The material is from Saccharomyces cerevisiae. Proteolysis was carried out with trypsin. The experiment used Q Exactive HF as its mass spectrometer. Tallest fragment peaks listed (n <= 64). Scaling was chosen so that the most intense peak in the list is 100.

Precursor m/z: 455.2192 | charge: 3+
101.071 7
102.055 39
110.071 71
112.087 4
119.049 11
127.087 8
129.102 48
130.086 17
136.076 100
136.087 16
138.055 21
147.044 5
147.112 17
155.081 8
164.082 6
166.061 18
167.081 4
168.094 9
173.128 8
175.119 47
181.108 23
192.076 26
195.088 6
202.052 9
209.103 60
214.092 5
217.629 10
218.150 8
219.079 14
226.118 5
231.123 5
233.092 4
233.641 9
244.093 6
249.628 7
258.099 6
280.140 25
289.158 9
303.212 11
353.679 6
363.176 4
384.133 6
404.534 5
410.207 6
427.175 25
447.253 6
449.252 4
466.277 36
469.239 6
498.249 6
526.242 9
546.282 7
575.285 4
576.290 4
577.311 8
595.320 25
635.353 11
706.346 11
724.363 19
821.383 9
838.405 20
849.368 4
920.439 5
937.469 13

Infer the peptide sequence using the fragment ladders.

The precursor ion (m/z 455.2192, charge 3+) has a neutral mass of 1362.636 Da.

y series from the C-terminal end, starting value H2O + H+ (19.018):
y1 175.119: +156.101 = R
y2 303.212: +128.093 = K
y3 466.277: +163.065 = Y
y4 595.320: +129.043 = E
y5 724.363: +129.043 = E
y6 838.405: +114.042 = N
y7 937.469: +99.064 = V
End of the y ladder to MH+: 426.17 = unidentified residues

From a start of one proton (1.007), the b ions read from the N-terminal end:
b2 209.103: +208.096 = tentatively A + H, order unknown
b3 280.140: +71.037 = A
b4 427.175: +147.035 = M(+15.99)
b5 526.242: +99.067 = V

From these steps alone: <208.096>AM[Oxidation]VNEEYKR.

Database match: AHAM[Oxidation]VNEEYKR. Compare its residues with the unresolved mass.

AH accounts for the 208.096 gap (calc. 208.096).
The whole peptide comes to 1362.635 Da, against 1362.636 measured.

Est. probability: 0.99
What each peak is: y1 = 175.119 | y2 = 303.212 | y3 = 466.277 | y3^2+ = 233.641 | y4 = 595.320 | y5 = 724.363 | y6 = 838.405 | y7 = 937.469 | y7^2+ = 469.239 | b2 = 209.103 | b3 = 280.140 | b4 = 427.175 | b4^2+ = 214.092 | b5 = 526.242 | y3-17 = 449.252 | y4-18 = 577.311 | y4-18^2+ = 289.158 | y5-18 = 706.346 | y5-18^2+ = 353.679 | y6-17 = 821.383 | y7-17 = 920.439 | b4-64 = 363.176 | b6-64 = 576.290 | a2 = 181.108 | a5 = 498.249 | int(AM[Oxidation]) = 219.079 | int(NE) = 244.093 | immonium E = 102.055 | immonium H = 110.071 | immonium R-17 = 112.087 | immonium Y = 136.076